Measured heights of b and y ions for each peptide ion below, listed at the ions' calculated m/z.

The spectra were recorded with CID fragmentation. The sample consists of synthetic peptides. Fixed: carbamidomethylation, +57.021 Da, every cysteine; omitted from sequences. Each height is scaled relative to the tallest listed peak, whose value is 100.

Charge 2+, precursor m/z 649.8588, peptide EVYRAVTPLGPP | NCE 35
(213.123,14%) y2
(229.118,2%) b2
(270.145,10%) y3
(383.229,4%) y4
(392.182,1%) b3
(410.222,1%) b7++
(454.272,2%) y9++
(480.282,100%) y5
(515.290,4%) b9++
(535.803,14%) y10++
(543.801,8%) b10++
(548.283,8%) b4
(581.329,81%) y6
(585.338,8%) y11++
(592.327,97%) b11++
(619.320,22%) b5
(680.398,6%) y7
(718.388,78%) b6
(751.435,4%) y8
(819.436,99%) b7
(907.536,3%) y9
(916.489,2%) b8
(1029.573,21%) b9
(1070.599,4%) y10
(1086.594,41%) b10
(1169.668,2%) y11
(1183.647,30%) b11

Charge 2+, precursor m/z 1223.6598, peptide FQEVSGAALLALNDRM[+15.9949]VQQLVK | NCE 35
(359.265,5%) y3
(405.177,14%) b3
(487.324,8%) y4
(504.245,9%) b4
(591.277,6%) b5
(615.382,16%) y5
(648.299,5%) b6
(680.374,3%) y11++
(714.451,9%) y6
(719.336,3%) b7
(772.435,13%) y13++
(790.373,22%) b8
(793.420,6%) b15++
(861.486,6%) y7
(864.495,8%) y15++
(866.938,8%) b16++
(900.014,11%) y16++
(903.457,41%) b9
(916.472,10%) b17++
(928.525,21%) y17++
(972.041,26%) y18++
(1016.541,44%) b10
(1017.587,100%) y8
(1021.575,46%) y19++
(1044.531,30%) b19++
(1087.578,45%) b11
(1101.073,39%) b20++
(1132.614,19%) y9
(1150.607,40%) b21++
(1200.662,26%) b12
(1246.657,25%) y10
(1314.705,9%) b13
(1359.741,31%) y11
(1429.732,54%) b14
(1430.778,80%) y12
(1543.862,32%) y13
(1585.833,20%) b15
(1656.947,16%) y14
(1727.984,12%) y15
(1732.869,14%) b16
(1799.021,4%) y16
(1831.937,28%) b17
(1856.042,5%) y17
(1943.074,10%) y18
(1959.996,21%) b18

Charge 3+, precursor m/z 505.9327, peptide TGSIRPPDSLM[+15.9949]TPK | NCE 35
(159.076,10%) b2
(173.110,1%) y3++
(244.166,1%) y2
(246.108,5%) b3
(246.628,1%) y4++
(258.150,1%) b5++
(303.170,1%) y5++
(345.213,2%) y3
(346.686,6%) y6++
(355.203,1%) b7++
(359.193,3%) b4
(404.199,6%) y7++
(412.717,2%) b8++
(452.726,1%) y8++
(456.233,2%) b9++
(492.249,13%) y4
(501.252,3%) y9++
(512.775,1%) b10++
(515.294,3%) b5
(579.303,55%) y10++
(586.292,1%) b11++
(605.333,3%) y5
(612.346,2%) b6
(635.845,54%) y11++
(636.816,6%) b12++
(679.361,100%) y12++
(685.343,5%) b13++
(692.365,9%) y6
(707.872,51%) y13++
(709.399,1%) b7
(807.392,1%) y7
(824.426,1%) b8
(904.444,1%) y8
(911.458,1%) b9
(1001.497,1%) y9

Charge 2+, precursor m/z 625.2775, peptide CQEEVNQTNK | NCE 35
(261.156,7%) y2
(289.096,28%) b2
(352.190,1%) y6++
(362.203,25%) y3
(418.139,22%) b3
(481.233,2%) y8++
(490.262,19%) y4
(545.262,3%) y9++
(547.182,37%) b4
(604.305,100%) y5
(646.250,27%) b5
(703.373,35%) y6
(760.293,8%) b6
(832.416,35%) y7
(888.352,15%) b7
(961.458,59%) y8
(989.399,6%) b8
(1103.442,9%) b9

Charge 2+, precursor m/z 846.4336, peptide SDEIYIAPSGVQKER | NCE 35
(304.162,2%) y2
(332.109,6%) b3
(402.222,2%) y7++
(432.257,3%) y3
(445.193,7%) b4
(450.749,3%) y8++
(486.267,3%) y9++
(542.809,3%) y10++
(560.315,2%) y4
(608.256,15%) b5
(624.341,11%) y11++
(659.383,1%) y5
(680.883,5%) y12++
(716.405,3%) y6
(721.340,10%) b6
(745.404,18%) y13++
(759.378,1%) b14++
(792.377,9%) b7
(802.918,2%) y14++
(803.437,9%) y7
(889.430,1%) b8
(900.490,100%) y8
(971.527,74%) y9
(976.462,1%) b9
(1033.484,1%) b10
(1084.611,25%) y10
(1132.552,1%) b11
(1247.674,19%) y11
(1260.611,1%) b12
(1360.758,1%) y12
(1388.706,1%) b13
(1489.801,1%) y13
(1517.748,3%) b14
(1604.828,1%) y14

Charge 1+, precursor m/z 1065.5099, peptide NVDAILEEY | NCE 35
(311.124,1%) y2
(329.146,2%) b3
(400.183,7%) b4
(440.166,2%) y3
(513.267,20%) b5
(553.250,4%) y4
(626.351,19%) b6
(666.334,5%) y5
(737.372,6%) y6
(755.393,39%) b7
(852.399,3%) y7
(884.436,100%) b8
(951.467,1%) y8

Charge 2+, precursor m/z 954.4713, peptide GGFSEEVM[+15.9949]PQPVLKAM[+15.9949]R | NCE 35
(322.154,1%) y2
(349.151,1%) b4
(393.191,7%) y3
(478.193,2%) b5
(521.286,9%) y4
(528.305,2%) y9++
(601.823,3%) y10++
(607.236,5%) b6
(634.370,11%) y5
(706.304,12%) b7
(715.878,10%) y12++
(733.439,2%) y6
(758.379,1%) b14++
(780.400,3%) y13++
(793.898,1%) b15++
(823.916,6%) y14++
(830.492,30%) y7
(853.340,18%) b8
(867.415,1%) b16++
(897.450,6%) y15++
(925.961,2%) y16++
(958.550,1%) y8
(1055.603,100%) y9
(1078.451,9%) b10
(1175.504,1%) b11
(1202.638,29%) y10
(1274.572,5%) b12
(1301.707,10%) y11
(1387.656,7%) b13
(1430.749,2%) y12
(1515.751,5%) b14
(1559.792,1%) y13
(1586.788,3%) b15
(1646.824,1%) y14
(1733.824,3%) b16

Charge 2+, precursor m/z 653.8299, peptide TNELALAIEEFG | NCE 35
(216.098,1%) b2
(223.108,9%) y2
(345.140,2%) b3
(352.150,5%) y3
(458.225,7%) b4
(481.193,64%) y4
(529.262,20%) b5
(594.277,51%) y5
(642.346,100%) b6
(665.314,72%) y6
(713.383,41%) b7
(778.398,29%) y7
(826.467,92%) b8
(849.435,11%) y8
(955.509,7%) b9
(962.519,1%) y9
(1084.552,10%) b10
(1205.605,1%) y11